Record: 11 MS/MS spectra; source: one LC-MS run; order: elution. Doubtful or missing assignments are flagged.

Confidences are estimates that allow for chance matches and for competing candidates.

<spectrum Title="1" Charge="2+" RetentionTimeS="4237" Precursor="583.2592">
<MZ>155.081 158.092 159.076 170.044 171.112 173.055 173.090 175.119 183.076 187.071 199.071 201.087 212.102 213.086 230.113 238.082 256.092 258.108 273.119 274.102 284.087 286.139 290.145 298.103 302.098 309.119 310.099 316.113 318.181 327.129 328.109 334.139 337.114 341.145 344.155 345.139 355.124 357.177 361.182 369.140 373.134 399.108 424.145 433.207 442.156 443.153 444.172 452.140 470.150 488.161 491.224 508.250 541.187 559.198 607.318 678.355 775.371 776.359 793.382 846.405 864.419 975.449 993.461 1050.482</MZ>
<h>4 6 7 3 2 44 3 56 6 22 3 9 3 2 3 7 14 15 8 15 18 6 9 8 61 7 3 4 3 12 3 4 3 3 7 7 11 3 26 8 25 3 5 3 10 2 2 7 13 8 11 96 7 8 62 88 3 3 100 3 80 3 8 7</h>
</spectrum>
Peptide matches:
- N[Deamidated]GEADAVFADR (firm)
Fragment matches:
158.092,y1-NH3
159.076,int(GE-CO)
171.112,int(AV)
173.055,b2
173.090,int(EA-CO)
175.119,y1
183.076,int(EA-H2O)
187.071,int(GE)
201.087,int(EA)
258.108,int(GEA)
273.119,y2-NH3
274.102,a3
284.087,b3-H2O
286.139,int(DAV)
290.145,y2
298.103,int(EAD-H2O)
302.098,b3
316.113,int(EAD)
318.181,int(AVF)
334.139,int(FAD)
344.155,y3-NH3
345.139,a4
355.124,b4-H2O
357.177,int(ADAV)
361.182,y3
373.134,b4
433.207,int(DAVF)
470.150,b5-H2O
488.161,b5
491.224,y4-NH3
508.250,y4
541.187,b6-H2O
559.198,b6
607.318,y5
678.355,y6
775.371,y7-H2O
776.359,y7-NH3
793.382,y7
846.405,y8-H2O
864.419,y8
975.449,y9-H2O
993.461,y9
1050.482,y10

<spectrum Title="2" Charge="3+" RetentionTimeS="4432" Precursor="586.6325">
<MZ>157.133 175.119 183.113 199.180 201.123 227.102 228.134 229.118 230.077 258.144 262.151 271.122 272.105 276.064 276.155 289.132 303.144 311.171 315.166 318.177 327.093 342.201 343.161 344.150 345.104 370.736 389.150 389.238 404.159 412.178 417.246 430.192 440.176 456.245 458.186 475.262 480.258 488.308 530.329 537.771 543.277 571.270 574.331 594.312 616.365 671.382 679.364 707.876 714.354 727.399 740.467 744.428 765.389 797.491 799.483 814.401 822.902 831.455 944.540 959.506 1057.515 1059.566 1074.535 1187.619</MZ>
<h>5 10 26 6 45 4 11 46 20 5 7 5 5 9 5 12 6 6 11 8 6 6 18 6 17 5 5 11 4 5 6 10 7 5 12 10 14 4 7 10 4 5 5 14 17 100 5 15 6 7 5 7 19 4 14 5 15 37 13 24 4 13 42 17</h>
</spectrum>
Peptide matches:
- LDDGGLIDC[Carbamidomethyl]KPVNVSR (firm)
Fragment matches:
175.119,y1
201.123,a2
228.134,int(GGL)
229.118,b2
230.077,int(DGG)
262.151,y2
276.064,int(DC[Carbamidomethyl])
289.132,int(C[Carbamidomethyl]K)
311.171,int(PVN)
342.201,int(LID)
343.161,int(DGGL)
345.104,int(DDGG)
389.150,int(IDC[Carbamidomethyl])
404.159,int(DC[Carbamidomethyl]K)
430.192,a5
440.176,b5-H2O
458.186,b5
475.262,y4
480.258,y8++
537.771,y9++
543.277,a6
571.270,b6
574.331,y5
594.312,y10++
671.382,y6
679.364,y12++
707.876,y13++
765.389,y14++
799.483,y7
822.902,y15++
959.506,y8
1057.515,y9-NH3
1074.535,y9
1187.619,y10

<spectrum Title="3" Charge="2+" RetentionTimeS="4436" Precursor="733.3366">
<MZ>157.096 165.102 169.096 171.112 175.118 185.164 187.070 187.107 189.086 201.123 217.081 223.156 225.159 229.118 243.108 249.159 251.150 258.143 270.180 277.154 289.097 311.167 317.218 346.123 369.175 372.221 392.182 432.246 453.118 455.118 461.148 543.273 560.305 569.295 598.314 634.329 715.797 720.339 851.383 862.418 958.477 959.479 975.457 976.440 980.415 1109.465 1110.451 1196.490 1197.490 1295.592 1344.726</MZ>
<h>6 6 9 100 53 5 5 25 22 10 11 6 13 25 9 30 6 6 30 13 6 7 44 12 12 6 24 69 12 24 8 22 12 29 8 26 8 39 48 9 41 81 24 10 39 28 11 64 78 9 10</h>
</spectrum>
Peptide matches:
- GLVSEEMC[Carbamidomethyl]QN[Deamidated]GIK (firm)
Fragment matches:
169.096,int(VS-H2O)
171.112,b2
187.107,int(VS)
189.086,int(SE-CO)
217.081,int(SE)
270.180,b3
289.097,int(C[Carbamidomethyl]Q)
317.218,y3
346.123,int(SEE)
432.246,y4
461.148,int(C[Carbamidomethyl]QN[Deamidated]G)
543.273,y5-NH3
560.305,y5
720.339,y6
851.383,y7
980.415,y8
1109.465,y9
1196.490,y10
1197.490,y10 13C

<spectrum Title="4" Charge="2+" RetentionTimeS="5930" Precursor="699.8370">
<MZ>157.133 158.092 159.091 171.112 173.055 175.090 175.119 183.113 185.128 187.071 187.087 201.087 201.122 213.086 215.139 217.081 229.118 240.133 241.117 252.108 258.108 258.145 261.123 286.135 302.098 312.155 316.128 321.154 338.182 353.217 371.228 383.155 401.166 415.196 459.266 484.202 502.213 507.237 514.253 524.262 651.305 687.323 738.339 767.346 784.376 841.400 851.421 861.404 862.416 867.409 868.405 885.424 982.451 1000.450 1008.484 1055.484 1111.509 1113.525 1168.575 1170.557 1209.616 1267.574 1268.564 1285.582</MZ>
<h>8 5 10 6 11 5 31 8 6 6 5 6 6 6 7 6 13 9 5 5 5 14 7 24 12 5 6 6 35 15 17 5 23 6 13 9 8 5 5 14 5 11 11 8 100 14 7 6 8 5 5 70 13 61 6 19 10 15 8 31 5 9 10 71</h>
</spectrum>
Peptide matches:
- IN[Deamidated]GLDTPYWYR (firm)
Fragment matches:
158.092,y1-NH3
159.091,imm W
171.112,int(GL)
173.055,int(N[Deamidated]G)
175.119,y1
201.122,a2
217.081,int(DT)
229.118,b2
258.145,a3
261.123,int(PY)
286.135,b3
321.154,y2-NH3
338.182,y2
401.166,int(N[Deamidated]GLD)
507.237,y3-NH3
514.253,b5
524.262,y3
687.323,y4
767.346,y5-NH3
784.376,y5
867.409,y6-H2O
868.405,y6-H2O 13C
885.424,y6
1000.450,y7
1113.525,y8
1170.557,y9
1267.574,y10-H2O
1268.564,y10-NH3
1285.582,y10

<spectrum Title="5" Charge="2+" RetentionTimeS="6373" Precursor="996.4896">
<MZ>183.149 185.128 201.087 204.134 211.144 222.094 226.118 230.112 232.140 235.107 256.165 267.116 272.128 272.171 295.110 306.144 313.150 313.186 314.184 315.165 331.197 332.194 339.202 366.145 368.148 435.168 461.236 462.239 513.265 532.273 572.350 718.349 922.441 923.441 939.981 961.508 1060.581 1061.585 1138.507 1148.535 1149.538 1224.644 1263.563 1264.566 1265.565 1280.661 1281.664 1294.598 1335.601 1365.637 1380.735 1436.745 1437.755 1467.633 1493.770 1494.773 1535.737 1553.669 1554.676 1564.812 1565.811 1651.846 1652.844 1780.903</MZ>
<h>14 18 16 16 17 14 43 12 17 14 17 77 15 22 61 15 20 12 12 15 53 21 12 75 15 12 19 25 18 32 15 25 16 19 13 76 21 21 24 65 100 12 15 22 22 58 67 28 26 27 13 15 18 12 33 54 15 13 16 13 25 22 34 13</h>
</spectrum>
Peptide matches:
- LAAEAGLAGVSIEDTMMPSK at M+1 (good)
Fragment matches:
185.128,b2
256.165,b3
313.186,y3-H2O
331.197,y3
462.239,y4
513.265,b6
1138.507,y10
1294.598,y12
1365.637,y13
1535.737,y15

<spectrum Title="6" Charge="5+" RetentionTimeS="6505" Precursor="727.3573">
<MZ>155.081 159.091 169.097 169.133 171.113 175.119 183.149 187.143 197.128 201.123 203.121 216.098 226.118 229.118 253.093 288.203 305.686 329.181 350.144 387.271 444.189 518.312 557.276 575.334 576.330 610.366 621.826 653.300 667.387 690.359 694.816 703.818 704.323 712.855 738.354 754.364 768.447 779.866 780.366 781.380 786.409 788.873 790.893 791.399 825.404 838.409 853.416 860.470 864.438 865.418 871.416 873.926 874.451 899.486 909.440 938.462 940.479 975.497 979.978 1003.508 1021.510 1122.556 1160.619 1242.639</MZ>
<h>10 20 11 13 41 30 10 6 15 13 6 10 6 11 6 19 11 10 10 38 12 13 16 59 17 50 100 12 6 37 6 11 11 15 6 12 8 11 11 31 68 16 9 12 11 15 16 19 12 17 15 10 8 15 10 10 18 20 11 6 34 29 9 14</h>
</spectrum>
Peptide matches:
- AVLTNMHIDLDHDTVAAETPDHITPAYDGMVIR at M+1 (good)
Fragment matches:
171.113,b2
175.119,y1
288.203,y2
329.181,int(LTN)
350.144,int(PDH)
387.271,y3
518.312,y4
575.334,y5
690.359,y6
738.354,b13++
779.866,b14-H2O++
780.366,b14-NH3++
788.873,b14++
838.409,b15++
853.416,y7
865.418,b16-NH3++
873.926,b16++
909.440,b17++
1003.508,y9-H2O
1021.510,y9
1122.556,y10

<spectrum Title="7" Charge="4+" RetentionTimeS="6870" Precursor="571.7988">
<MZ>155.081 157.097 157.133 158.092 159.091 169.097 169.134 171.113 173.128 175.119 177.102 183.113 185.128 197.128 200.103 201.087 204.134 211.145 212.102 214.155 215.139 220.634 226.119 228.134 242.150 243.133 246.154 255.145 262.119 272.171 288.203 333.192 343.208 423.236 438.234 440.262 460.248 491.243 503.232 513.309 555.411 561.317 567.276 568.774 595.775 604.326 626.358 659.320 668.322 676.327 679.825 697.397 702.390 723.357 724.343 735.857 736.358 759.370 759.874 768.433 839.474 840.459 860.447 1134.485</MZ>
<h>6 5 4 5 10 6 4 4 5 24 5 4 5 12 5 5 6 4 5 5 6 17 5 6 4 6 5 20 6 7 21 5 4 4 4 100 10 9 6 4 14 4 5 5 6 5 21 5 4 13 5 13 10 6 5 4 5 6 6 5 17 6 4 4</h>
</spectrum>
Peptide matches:
- GFGVVGVTDGAGHLAGIVTDGDLR at M+1 (tentative)
Fragment matches:
158.092,y1-NH3
175.119,y1
177.102,a2
262.119,b3
288.203,y2
568.774,b13-H2O++
676.327,y6

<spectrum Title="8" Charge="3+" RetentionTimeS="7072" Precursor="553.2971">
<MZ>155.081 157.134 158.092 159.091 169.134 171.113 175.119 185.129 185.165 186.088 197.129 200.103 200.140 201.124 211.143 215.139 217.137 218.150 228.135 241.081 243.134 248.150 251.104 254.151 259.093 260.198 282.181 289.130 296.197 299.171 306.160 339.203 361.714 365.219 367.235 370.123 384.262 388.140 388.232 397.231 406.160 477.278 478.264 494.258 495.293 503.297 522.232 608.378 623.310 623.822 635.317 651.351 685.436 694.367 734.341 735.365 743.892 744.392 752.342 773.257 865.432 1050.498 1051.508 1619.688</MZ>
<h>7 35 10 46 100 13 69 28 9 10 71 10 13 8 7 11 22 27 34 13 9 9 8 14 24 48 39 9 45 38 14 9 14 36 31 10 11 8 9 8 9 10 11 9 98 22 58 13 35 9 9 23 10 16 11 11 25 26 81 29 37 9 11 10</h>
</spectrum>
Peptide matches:
- PVVAQINALEEEFAK (firm)
Fragment matches:
157.134,int(AL-CO)
158.092,int(NA-CO)
169.134,a2
171.113,int(VA)
185.129,int(AL)
186.088,int(NA)
197.129,b2
200.103,int(AQ)
200.140,y2-H2O
201.124,y2-NH3
215.139,int(LE-CO)
218.150,y2
228.135,int(IN)
241.081,int(EE-H2O)
243.134,int(LE)
259.093,int(EE)
296.197,b3
299.171,int(VAQ)
365.219,y3
367.235,b4
406.160,int(EEF)
477.278,b5-H2O
478.264,b5-NH3
494.258,y4
495.293,b5
608.378,b6
623.310,y5
734.341,y6-H2O
752.342,y6
865.432,y7

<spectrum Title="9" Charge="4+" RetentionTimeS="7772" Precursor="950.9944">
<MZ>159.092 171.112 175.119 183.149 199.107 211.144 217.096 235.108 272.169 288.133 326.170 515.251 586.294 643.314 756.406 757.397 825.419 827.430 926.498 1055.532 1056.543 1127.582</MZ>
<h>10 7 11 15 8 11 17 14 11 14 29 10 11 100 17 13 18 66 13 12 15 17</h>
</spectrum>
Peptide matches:
- FSAPIDPGSVHQGAALEVKPLNWGSLAEVAIGAENPR at M+3 (tentative)
- FSAPIDPGSVHQGAALEVKPLN[Deamidated]WGSLAEVAIGAENPR at M+2 (speculative)
- FSAPIDPGSVHQ[Deamidated]GAALEVKPLNWGSLAEVAIGAENPR at M+2 (speculative)
Fragment matches, taking the likeliest candidate:
159.092,imm W
171.112,int(VA)
175.119,y1
183.149,int(PI-CO)
211.144,int(PI)
217.096,b2-H2O
235.108,b2
272.169,y2
288.133,b3-H2O
326.170,int(PID)
515.251,y4
586.294,y5
643.314,y6
756.406,y7
827.430,y8
926.498,y9
1055.532,y10
1056.543,y31+++

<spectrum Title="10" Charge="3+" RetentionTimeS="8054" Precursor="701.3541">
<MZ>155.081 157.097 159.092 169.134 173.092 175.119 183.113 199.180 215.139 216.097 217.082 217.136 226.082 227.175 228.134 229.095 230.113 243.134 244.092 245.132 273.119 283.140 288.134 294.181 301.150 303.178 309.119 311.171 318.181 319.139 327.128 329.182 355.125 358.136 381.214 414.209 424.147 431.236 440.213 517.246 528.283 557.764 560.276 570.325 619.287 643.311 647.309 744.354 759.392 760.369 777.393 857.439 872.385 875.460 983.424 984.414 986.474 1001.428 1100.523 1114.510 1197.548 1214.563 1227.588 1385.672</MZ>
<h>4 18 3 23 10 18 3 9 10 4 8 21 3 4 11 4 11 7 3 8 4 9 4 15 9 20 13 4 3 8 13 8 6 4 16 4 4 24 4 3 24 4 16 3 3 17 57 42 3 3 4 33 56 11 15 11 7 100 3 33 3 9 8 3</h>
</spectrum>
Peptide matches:
- GVATQIFSALLEN[Ammonia-loss]GASEQGAR (fair)
Fragment matches:
155.081,int(AT-H2O)
157.097,b2
173.092,int(AT)
175.119,y1
199.180,int(LL-CO)
215.139,int(LE-CO)
216.097,int(GAS)
217.082,int(SE)
226.082,int(N[Ammonia-loss]GA)
227.175,int(LL)
228.134,b3
230.113,int(TQ)
243.134,int(LE)
283.140,int(ATQ-H2O)
301.150,int(ATQ)
303.178,y3
311.171,b4-H2O
329.182,b4
355.125,int(EN[Ammonia-loss]GA)
414.209,y4-NH3
431.236,y4
440.213,b5-NH3
557.764,y11++
560.276,y5
570.325,b6
647.309,y6
872.385,y9
875.460,b9
983.424,y10-H2O
1001.428,y10
1114.510,y11
1227.588,y12
1385.672,y14

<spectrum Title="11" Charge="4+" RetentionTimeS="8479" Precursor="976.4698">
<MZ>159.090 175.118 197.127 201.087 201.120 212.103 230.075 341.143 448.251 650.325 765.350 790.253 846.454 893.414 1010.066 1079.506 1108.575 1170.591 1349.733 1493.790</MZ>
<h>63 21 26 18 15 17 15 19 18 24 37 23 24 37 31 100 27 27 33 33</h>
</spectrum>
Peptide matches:
- LTEMGVPTPN[Deamidated]IFTGMQC[Carbamidomethyl]IHGPLEWISVQDMATATR (speculative)
- LTEMGVPTPNIFTGMQC[Carbamidomethyl]IHGPLEWISVQDMATATR at M+1 (speculative)
- LTEMGVPTPNIFTGMQ[Deamidated]C[Carbamidomethyl]IHGPLEWISVQDMATATR (speculative)
Fragment matches, taking the likeliest candidate:
159.090,imm W
175.118,y1
197.127,b2-H2O
201.120,int(IS)
448.251,y4
650.325,y6
765.350,y7
893.414,y8
1079.506,y10

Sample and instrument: Organisms in this study: Alteromonas macleodii and Ruegeria pomeroyi DSS-3. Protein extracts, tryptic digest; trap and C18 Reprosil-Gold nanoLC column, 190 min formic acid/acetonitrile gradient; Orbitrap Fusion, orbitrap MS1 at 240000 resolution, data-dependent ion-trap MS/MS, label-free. Digest: trypsin. Run on Orbitrap Fusion.